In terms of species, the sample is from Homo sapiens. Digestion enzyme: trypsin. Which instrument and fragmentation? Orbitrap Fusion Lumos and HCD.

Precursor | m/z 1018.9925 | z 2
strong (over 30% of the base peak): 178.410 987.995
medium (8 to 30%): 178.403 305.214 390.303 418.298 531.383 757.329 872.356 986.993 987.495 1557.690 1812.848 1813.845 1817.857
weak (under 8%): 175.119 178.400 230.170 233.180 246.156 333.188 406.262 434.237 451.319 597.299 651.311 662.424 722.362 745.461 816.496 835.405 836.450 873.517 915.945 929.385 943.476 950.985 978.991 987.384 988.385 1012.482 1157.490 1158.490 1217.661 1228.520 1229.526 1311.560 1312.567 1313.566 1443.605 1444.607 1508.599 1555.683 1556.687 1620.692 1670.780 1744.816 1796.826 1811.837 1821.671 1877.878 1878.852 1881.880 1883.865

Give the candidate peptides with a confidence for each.
1) [TMTpro]-LLMM[Oxidation]AGIDDC[Carbamidomethyl]YTSAR (confident)

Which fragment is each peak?
b1 at 418.298 | precursor-CH4SO 2+ M+1 at 987.495 | y6 at 757.329 | b2 at 531.383 | y7 at 872.356 | precursor-CH4SO 2+ at 986.993 | a1 at 390.303 | tag ion at 305.214 | b3 at 662.424 | y1 at 175.119 | y12-CH4SO M+2 at 1313.566 | y12-CH4SO M+1 at 1312.567 | y12-CH4SO at 1311.560 | b4-CH4SO at 745.461 | y2 at 246.156 | y10 at 1157.490 | y14-CH4SO at 1555.683 | y11 at 1228.520 | y5 at 597.299 | y4 at 434.237 | b6-CH4SO at 873.517 | b5-CH4SO at 816.496 | y8 M+1 at 988.385 | y8 at 987.384 | y3 at 333.188

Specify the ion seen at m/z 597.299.
The ion y5 accounts for m/z 597.299: the last 5 residues (YTSAR), charge 1+.

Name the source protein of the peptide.
Small ribosomal subunit protein uS5 (RPS2, P15880), residues 213 to 227.

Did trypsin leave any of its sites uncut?
No.

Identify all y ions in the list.
y1, y2, y3, y4, y5, y6, y7, y8, y10 and y11.